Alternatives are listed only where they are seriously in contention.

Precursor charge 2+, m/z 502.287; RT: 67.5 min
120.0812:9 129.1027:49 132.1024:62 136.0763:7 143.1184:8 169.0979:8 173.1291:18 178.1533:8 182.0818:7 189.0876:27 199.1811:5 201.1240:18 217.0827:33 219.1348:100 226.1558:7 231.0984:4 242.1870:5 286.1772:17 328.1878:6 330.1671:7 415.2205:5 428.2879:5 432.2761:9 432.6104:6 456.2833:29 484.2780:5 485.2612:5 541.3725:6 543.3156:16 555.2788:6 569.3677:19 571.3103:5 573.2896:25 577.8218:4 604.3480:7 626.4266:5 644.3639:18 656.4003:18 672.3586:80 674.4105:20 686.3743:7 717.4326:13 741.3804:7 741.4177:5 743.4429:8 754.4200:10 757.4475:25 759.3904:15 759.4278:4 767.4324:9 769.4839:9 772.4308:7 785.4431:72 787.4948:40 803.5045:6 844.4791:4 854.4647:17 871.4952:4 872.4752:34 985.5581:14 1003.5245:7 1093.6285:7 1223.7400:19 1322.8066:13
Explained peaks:
* 132.1024 = y1
* 219.1348 = y2
* 674.4105 = y6
* 787.4948 = y7
* 217.0827 = b2
* 330.1671 = b3
* 573.2896 = b5
* 672.3586 = b6
* 785.4431 = b7
* 872.4752 = b8
* 201.1240 = y2-H2O
* 656.4003 = y6-H2O
* 769.4839 = y7-H2O
* 555.2788 = b5-H2O
* 767.4324 = b7-H2O
* 854.4647 = b8-H2O
* 189.0876 = a2
* 644.3639 = a6
* 757.4475 = a7
* 844.4791 = a8
* 242.1870 = internal IK
* 328.1878 = internal DVL
* 415.2205 = internal DVLS
* 456.2833 = internal IKDV
Ranking:
1. SEIKDVLSL	0.99
Formula: C44H78N10O16
Monoisotopic mass: 1002.5597 Da
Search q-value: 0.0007
Protein match: Codanin-1 (CDAN1, Q8IWY9)
Taxon: Homo sapiens
Measured neutral mass: 1002.559 Da
Order not fixed by the main ion series: S1-E2, K4-D5

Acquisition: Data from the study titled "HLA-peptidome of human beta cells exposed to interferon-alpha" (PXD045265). The sample is from Homo sapiens. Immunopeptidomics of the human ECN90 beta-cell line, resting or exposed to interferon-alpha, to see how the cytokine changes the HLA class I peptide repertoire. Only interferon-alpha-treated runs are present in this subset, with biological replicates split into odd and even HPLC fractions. Conditions of this sample: strain: ECN90 beta-cell line; material: pancreatic beta cells; treatment: interferon-alpha; fraction: odd HPLC fractions pool. Undigested sample; no protease applied. Run on Q Exactive HF.